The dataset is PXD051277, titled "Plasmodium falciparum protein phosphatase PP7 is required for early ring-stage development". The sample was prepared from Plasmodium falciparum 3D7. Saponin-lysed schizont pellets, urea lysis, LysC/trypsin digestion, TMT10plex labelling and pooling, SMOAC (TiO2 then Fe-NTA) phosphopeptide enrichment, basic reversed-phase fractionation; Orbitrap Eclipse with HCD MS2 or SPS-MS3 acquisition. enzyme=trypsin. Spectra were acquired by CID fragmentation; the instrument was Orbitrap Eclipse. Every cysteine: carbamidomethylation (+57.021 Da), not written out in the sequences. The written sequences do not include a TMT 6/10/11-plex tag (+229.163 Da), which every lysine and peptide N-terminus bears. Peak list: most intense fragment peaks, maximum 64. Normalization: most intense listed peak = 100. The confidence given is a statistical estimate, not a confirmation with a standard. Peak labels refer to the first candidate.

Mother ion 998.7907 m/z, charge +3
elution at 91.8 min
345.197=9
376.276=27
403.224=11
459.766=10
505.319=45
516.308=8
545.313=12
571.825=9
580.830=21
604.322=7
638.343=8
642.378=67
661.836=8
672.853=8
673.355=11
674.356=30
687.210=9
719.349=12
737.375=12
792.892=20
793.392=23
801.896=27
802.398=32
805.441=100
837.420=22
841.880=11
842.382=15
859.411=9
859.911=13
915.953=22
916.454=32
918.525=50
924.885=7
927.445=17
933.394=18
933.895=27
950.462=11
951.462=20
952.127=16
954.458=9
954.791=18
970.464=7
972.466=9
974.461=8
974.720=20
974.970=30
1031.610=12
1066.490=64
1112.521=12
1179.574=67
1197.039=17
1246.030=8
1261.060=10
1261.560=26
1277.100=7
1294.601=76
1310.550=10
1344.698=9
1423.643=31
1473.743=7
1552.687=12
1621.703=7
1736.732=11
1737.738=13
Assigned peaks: 376.276: y1 +K, 505.319: y2 +E, 642.378: y3 +H, 805.441: y4 +Y, 403.224: y4 2+, 918.525: y5 +I, 459.766: y5 2+, 1031.610: y6 +I, 516.308: y6 2+, 580.830: y7 2+ +E, 638.343: y8 2+ +D, 345.197: b1 +D, 545.313: b3 +VT, 674.356: b4 +E, 837.420: b5 +Y, 951.462: b6 +N, 1066.490: b7 +D, 1179.574: b8 +I, 1294.601: b9 +D, 1423.643: b10 +E, 1552.687: b11 +E, 571.825: y7-H2O 2+, 1344.698: y9-H3PO4, 672.853: y9-H3PO4 2+, 1473.743: y10-H3PO4, 737.375: y10-H3PO4 2+, 801.896: y11-H3PO4 2+, 841.880: y11-H2O 2+, 859.411: y12-H3PO4 2+, 915.953: y13-H3PO4 2+, 1621.703: b12-H3PO4, 1736.732: b13-H3PO4, 1261.060: b19-H3PO4 2+, 673.355: y9-H3PO4 2+ M+1, 802.398: y11-H3PO4 2+ M+1, 842.382: y11-H2O 2+ M+1, 859.911: y12-H3PO4 2+ M+1, 916.454: y13-H3PO4 2+ M+1, 1261.560: b19-H3PO4 2+ M+1, 1737.738: b13-H3PO4 M+1
Putative peptide: DVTEYNDIDEES(ph)DEIIYHEK - 99%
Modified residues: phosphorylation on S12; Formula: C121[13C]8H195N26[15N]2O51P; Theoretical neutral mass: 2993.3473 Da; Cleavages seen: 18 of 19; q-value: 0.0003; Protein's organism: Plasmodium falciparum